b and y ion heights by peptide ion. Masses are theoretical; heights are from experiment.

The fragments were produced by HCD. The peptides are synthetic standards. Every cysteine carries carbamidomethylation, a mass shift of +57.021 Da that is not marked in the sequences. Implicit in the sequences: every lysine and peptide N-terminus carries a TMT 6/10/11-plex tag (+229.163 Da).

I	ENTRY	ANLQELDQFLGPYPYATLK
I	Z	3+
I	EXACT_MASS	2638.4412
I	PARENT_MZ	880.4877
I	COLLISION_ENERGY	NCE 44
Ion m/z  Height %  Ion
1288.67  6  b9
1238.70  5  y9
1141.61  25  b8
1013.55  61  b7
921.56  37  y6
898.52  20  b6
824.51  13  y5
785.44  95  b5
661.44  42  y4
656.39  70  b4
590.41  37  y3
528.33  44  b3
489.36  40  y2
415.25  59  b2
376.28  100  y1
301.21  28  b1
$$$$

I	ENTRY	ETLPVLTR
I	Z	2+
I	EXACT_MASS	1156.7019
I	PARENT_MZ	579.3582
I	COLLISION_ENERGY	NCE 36
Ion m/z  Height %  Ion
983.60  12  b7
882.55  26  b6
799.50  38  y7
769.47  71  b5
698.46  13  y6
670.40  13  b4
585.37  32  y5
573.34  100  b3
488.32  2  y4
460.26  33  b2
389.25  5  y3
359.21  28  b1
276.17  8  y2
175.12  60  y1
$$$$

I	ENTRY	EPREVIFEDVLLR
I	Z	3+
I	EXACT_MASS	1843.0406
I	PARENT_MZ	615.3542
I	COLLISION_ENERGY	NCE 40
Ion m/z  Height %  Ion
1344.70  8  b9
1232.69  7  y10
1103.65  6  y9
1004.58  14  y8
891.49  26  y7
835.47  4  b12 2+
778.93  5  b11 2+
744.43  20  y6
743.42  39  y12 2+
722.39  16  b10 2+
672.85  100  b9 2+
550.82  5  b7 2+
500.36  37  y4
477.28  6  b6 2+
456.27  2  b2
420.74  5  b5 2+
401.29  5  y3
371.21  8  b4 2+
359.21  36  b1
306.69  8  b3 2+
288.20  4  y2
175.12  49  y1
$$$$

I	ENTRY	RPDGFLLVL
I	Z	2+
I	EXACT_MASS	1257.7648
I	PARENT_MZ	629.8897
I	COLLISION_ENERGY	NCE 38
Ion m/z  Height %  Ion
1127.68  1  b8
1028.61  15  b7
915.52  17  b6
802.44  6  b5
655.37  1  b4
598.35  9  b3
564.34  24  b8 2+
514.81  100  b7 2+
458.27  88  b6 2+
401.72  20  b5 2+
386.27  6  b1
344.25  4  y3
328.19  5  b4 2+
231.17  16  y2
132.10  5  y1
$$$$

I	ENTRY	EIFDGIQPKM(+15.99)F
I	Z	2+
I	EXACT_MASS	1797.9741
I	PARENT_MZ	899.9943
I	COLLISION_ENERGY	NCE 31
Ion m/z  Height %  Ion
1440.78  5  y10
1327.69  11  y9
1180.62  6  y8
1065.60  30  y7
1032.56  75  b7
1008.57  2  y6
904.50  42  b6
895.49  11  y5
817.45  13  b10 2+
791.41  21  b5
767.43  47  y4
743.94  46  b9 2+
734.39  100  b4
670.38  2  y3
619.37  17  b3
472.30  30  b2
359.21  35  b1
$$$$